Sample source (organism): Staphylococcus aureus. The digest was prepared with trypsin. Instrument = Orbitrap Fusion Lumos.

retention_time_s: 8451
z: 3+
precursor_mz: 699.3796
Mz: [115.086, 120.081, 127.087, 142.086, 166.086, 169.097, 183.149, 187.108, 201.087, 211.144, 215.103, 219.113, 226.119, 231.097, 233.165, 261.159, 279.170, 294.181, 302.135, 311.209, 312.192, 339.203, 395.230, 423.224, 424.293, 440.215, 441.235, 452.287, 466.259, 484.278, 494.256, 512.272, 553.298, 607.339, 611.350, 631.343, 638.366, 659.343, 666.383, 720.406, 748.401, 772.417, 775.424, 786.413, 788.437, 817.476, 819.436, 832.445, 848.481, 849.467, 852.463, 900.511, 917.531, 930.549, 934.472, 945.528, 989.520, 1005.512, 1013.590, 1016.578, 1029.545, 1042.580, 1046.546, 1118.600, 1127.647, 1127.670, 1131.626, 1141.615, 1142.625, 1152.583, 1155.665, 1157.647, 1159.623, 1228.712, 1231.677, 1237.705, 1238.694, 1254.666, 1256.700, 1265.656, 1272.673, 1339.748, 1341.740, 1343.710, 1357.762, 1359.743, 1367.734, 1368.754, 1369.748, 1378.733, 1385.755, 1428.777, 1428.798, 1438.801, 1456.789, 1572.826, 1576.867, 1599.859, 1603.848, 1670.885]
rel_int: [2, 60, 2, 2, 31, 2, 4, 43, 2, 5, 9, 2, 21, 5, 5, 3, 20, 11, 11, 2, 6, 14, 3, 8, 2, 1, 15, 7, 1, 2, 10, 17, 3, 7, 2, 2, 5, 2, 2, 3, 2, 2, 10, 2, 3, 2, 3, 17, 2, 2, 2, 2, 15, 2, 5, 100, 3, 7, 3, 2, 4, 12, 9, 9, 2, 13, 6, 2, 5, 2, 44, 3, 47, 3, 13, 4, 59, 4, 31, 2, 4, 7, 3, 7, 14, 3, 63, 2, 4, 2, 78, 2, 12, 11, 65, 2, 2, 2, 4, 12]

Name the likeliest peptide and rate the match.
DVPQIIWHGLPLTEAFLF
Probability correct: 99%
Could also be: none close

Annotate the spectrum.
y1: 166.09
y2: 279.17
y13++: 772.42
b2: 215.10
b4: 440.22
b5: 553.30
b6: 666.38
b7: 852.46
b8: 989.52
b9: 1046.55
b10: 1159.62
b12: 1369.75
b14: 1599.86
b15: 1670.89
y2-H2O: 261.16
b10-H2O: 1141.62
a2: 187.11
a10: 1131.63
int. PLT-H2O: 294.18
int. TEA: 302.14
int. PLT: 312.19
int. PQI: 339.20
int. PLTE: 441.24
int. PQII: 452.29
int. PLTEA: 512.27
int. PQIIW: 638.37
int. PLTEAF: 659.34
int. PQIIWH: 775.42
imm F: 120.08

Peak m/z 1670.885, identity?
The peak at m/z 1670.885 is b15: the first 15 residues (DVPQIIWHGLPLTEA), charge 1+.

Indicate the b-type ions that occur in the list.
b2, b4, b5, b6, b7, b8, b9, b10, b12, b14 and b15.